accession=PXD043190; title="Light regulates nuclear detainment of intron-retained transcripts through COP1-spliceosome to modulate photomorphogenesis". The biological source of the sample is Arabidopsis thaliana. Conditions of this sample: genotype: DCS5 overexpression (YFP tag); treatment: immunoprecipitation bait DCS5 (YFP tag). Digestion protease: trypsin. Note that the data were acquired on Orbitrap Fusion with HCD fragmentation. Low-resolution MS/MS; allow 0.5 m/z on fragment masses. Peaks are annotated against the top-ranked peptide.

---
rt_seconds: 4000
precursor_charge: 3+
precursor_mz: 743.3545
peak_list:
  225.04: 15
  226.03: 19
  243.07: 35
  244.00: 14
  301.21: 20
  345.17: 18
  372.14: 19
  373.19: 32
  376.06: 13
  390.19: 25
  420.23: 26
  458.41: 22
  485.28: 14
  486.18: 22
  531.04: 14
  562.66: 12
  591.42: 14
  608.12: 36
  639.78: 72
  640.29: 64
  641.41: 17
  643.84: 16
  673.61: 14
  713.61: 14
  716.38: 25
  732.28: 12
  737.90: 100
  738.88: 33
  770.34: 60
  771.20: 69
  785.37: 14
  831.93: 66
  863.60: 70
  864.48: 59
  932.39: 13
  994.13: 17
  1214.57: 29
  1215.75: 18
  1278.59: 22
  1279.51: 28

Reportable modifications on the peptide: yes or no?
Yes, the peptide is modified: oxidation on M17.

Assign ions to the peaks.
[(770.34, "y6"), (562.66, "y9++ +PEK"), (591.42, "y10++ +G"), (1278.59, "y11 +P"), (639.78, "y11++"), (713.61, "y12++ +F"), (863.60, "y15++ +WGG"), (243.07, "b2 +QN"), (390.19, "b3 +F"), (345.17, "b5++ +IW"), (225.04, "b2-H2O"), (226.03, "b2-NH3"), (372.14, "b3-H2O"), (373.19, "b3-NH3"), (485.28, "b4-H2O"), (486.18, "b4-NH3"), (785.37, "b7-H2O or b14-H2O++"), (932.39, "b16++ or b8-H2O")]

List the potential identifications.
QNFIWGGFPGPEKEFEM[Oxidation]AK (prob. 98%)

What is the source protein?
Uncharacterized methyltransferase At1g78140, chloroplastic (At1g78140, Q8LBV4), residues 157 to 175 (shared; other genes: 1).

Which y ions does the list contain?
y6, y9, y10, y11, y12 and y15.

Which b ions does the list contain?
b2, b3 and b5.